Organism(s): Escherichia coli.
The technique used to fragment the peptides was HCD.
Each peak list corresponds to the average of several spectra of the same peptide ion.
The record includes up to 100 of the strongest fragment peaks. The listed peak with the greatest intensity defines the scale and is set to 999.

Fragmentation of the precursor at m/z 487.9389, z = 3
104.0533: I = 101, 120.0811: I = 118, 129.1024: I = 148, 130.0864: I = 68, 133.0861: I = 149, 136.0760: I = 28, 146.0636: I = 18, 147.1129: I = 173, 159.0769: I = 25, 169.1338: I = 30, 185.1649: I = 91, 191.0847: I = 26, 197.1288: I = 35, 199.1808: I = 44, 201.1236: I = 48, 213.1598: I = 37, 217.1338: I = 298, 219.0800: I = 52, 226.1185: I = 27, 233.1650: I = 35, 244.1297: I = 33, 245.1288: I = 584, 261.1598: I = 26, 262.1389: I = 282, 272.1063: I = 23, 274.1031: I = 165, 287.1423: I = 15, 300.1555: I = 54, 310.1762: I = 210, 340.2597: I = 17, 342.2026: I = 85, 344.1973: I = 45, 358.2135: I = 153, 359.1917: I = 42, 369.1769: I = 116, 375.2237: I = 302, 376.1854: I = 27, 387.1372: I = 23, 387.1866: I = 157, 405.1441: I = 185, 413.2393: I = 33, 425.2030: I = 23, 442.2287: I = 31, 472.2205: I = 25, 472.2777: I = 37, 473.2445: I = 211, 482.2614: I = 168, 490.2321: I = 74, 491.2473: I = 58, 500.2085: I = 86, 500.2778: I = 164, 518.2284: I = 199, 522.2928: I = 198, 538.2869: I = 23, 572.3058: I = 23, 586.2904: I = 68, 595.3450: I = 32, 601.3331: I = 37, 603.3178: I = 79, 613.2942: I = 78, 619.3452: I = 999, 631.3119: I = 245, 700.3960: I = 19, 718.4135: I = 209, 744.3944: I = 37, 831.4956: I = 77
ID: MSADLLIVPFIDK, confident, 99%
Modifications: none | Chemical formula: C68H112N14O19S | Monoisotopic mass: 1460.7949 Da | Source protein: Universal stress protein D (uspD, P0AAB8) | Order not fixed by the main ion series: M1-S2, A3-D4
Peak identities:
619.35: y5
245.13: int PF
375.22: y3
217.13: int PF-CO
262.14: y2
631.31: b6
473.24: int PFID
310.18: y5 2+
718.41: y6
518.23: b5
522.29: y4
405.14: b4
147.11: y1
482.26: prec-NH3 3+
274.10: int SAD
387.19: int SADL
358.21: int PFI
129.10: y1-H2O
120.08: immonium F
104.05: immonium M
185.16: int IV-CO
342.20: int DLL
603.32: a6
831.50: y7
490.23: a5
130.09: y1-NH3
300.16: int ADL
219.08: b2
344.20: int VPF
744.39: b7
601.33: y5-H2O
213.16: int IV
197.13: int VP
233.17: int FI-CO
244.13: y2-H2O
413.24: int ADLL
169.13: int VP-CO
376.19: int FID
261.16: int FI
191.08: a2
159.08: int SA
387.14: b4-H2O
272.11: b3-H2O
700.40: y6-H2O
340.26: int LLI